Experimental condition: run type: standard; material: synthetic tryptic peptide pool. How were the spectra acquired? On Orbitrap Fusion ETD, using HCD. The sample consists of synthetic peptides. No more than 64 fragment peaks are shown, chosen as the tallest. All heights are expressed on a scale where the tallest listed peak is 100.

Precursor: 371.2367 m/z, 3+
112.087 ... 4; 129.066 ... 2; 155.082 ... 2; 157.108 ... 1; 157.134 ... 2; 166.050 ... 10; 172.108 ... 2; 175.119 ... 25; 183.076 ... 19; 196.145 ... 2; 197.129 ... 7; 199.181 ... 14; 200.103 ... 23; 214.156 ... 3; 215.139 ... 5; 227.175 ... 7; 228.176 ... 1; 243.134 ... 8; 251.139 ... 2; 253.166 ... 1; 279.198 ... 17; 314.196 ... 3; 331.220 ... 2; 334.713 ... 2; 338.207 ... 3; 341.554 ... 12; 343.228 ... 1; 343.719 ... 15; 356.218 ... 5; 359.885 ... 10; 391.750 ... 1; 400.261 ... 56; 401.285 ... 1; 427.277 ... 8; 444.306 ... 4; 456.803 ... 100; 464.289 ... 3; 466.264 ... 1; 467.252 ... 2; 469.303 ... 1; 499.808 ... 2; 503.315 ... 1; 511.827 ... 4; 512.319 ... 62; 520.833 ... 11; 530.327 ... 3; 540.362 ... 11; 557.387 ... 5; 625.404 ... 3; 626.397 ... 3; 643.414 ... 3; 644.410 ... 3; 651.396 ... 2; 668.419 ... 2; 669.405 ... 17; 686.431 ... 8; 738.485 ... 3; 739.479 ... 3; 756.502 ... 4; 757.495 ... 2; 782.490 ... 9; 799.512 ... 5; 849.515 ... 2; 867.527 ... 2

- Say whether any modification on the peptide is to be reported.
  Modifications to report: none.

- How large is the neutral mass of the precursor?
  Mass (neutral) 1110.688 Da, computed as (m/z − 1.00728) × 3.

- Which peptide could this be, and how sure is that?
  1) AQILEILRR: 0.99

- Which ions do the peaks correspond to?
  y7++ at 456.80 | y8-NH3++ at 512.32 | y6++ at 400.26 | y1 at 175.12 | b2 at 200.10 | b2-NH3 at 183.08 | y4++ at 279.20 | y5-NH3 at 669.41 | y5++ at 343.72 | int. IL-CO at 199.18 | y4-NH3 at 540.36 | y8++ at 520.83 | y6-NH3 at 782.49 | y5 at 686.43 | int. LE at 243.13 | y3-NH3 at 427.28 | int. IL at 227.18 | y4 at 557.39 | int. LE-CO at 215.14 | y6 at 799.51 | int. ILE at 356.22 | y3 at 444.31 | y8-H2O++ at 511.83 | immonium R-NH3 at 112.09 | int. ILE-H2O at 338.21 | y2-NH3 at 314.20 | y5-H2O++ at 334.71 | y2 at 331.22 | a2 at 172.11 | y6-NH3++ at 391.75 | int. ILEI at 469.30 | int. IL isotope at 228.18 | y1-H2O at 157.11

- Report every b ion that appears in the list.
  b2.

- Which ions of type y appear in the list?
  y1, y2, y3, y4, y5, y6, y7 and y8.